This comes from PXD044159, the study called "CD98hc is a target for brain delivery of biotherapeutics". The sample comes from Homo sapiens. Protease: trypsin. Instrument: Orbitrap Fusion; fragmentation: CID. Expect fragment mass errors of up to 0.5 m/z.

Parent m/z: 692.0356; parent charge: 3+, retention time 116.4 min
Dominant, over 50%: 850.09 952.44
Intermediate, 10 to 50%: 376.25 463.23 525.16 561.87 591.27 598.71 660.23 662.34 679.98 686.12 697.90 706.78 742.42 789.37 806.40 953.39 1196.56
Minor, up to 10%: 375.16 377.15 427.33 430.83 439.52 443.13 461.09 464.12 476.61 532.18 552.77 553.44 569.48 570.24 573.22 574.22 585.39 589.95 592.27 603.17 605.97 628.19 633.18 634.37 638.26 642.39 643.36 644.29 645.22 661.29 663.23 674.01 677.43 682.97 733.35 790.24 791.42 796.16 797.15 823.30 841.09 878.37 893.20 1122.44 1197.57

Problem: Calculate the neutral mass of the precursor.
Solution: The m/z less the proton mass (1.00728), all multiplied by 3, is 2073.085 Da.

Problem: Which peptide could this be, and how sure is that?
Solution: [TMT6plex]-MVTVEYPFSEAQSK[TMT6plex] - confident, 99%

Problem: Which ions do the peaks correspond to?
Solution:
m/z 376.25: y_1
m/z 463.23: y_2
m/z 591.27: y_3
m/z 662.34: y_4
m/z 878.37: y_6
m/z 561.87: y_8²⁺
m/z 660.23: b_4
m/z 789.37: b_5
m/z 952.44: b_6
m/z 525.16: b_7²⁺
m/z 1196.56: b_8
m/z 598.71: b_8²⁺
m/z 706.78: b_10²⁺
m/z 742.42: b_11²⁺
m/z 806.40: b_12²⁺
m/z 850.09: b_13²⁺
m/z 697.90: b_10-H2O²⁺
m/z 841.09: b_13-H2O²⁺
m/z 686.12: parent-H2O³⁺
m/z 377.15: y_1 M+1
m/z 464.12: y_2 M+1
m/z 592.27: y_3 M+1
m/z 661.29: b_4 M+1
m/z 663.23: y_4 M+1
m/z 790.24: b_5 M+1
m/z 953.39: b_6 M+1
m/z 1197.57: b_8 M+1